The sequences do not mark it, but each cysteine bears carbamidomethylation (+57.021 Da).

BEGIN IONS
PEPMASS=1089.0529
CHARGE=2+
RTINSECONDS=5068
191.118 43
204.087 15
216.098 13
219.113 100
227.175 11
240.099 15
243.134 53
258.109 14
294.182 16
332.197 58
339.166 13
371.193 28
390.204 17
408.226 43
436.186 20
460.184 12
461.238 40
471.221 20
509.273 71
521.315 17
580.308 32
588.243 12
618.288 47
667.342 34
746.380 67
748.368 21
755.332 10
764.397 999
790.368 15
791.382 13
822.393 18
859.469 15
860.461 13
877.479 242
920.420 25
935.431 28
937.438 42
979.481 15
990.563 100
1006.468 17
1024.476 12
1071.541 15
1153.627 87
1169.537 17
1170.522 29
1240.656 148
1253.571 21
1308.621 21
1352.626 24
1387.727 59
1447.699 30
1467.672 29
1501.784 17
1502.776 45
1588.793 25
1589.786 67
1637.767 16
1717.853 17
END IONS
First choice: AFLEQSNFSYIIPSATNFK, secure
Error: +3.3 ppm | Share of listed intensity explained: 85% | Backbone bonds with an ion: 16 of 18 | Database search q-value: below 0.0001 | Measured neutral mass: 2176.091 Da | Order not fixed by the main ion series: A1-F2, F18-K19
Peak assignments: 294.18 -> y2+, 408.23 -> y3+, 509.27 -> y4+, 580.31 -> y5+, 667.34 -> y6+, 764.40 -> y7+, 877.48 -> y8+, 990.56 -> y9+, 1153.63 -> y10+, 1240.66 -> y11+, 1387.73 -> y12+, 1501.78 -> y13+, 1588.79 -> y14+, 219.11 -> b2+, 332.20 -> b3+, 461.24 -> b4+, 790.37 -> b7+, 937.44 -> b8+, 1024.48 -> b9+, 746.38 -> y7-H2O+, 859.47 -> y8-H2O+, 860.46 -> y8-NH3+, 920.42 -> b8-NH3+, 1006.47 -> b9-H2O+, 1169.54 -> b10-H2O+, 1170.52 -> b10-NH3+, 191.12 -> a2+, 216.10 -> internal QS, 227.18 -> internal II, 240.10 -> internal EQ-H2O, 243.13 -> internal LE, 258.11 -> internal EQ, 371.19 -> internal LEQ, 390.20 -> internal FLE, 436.19 -> internal SNFS, 471.22 -> internal PSATN, 618.29 -> internal PSATNF

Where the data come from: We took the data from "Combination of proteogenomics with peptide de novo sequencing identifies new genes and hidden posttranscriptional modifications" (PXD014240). The specimen is from Sordaria macrospora. Sample details: strain: R19027 (wild type); genotype: wild type; genome: PRJNA391581; material: mycelium; time: 7 days; medium: BMM liquid medium; method: trypsin digestion, pH 8. Proteins were subjected to digestion with trypsin.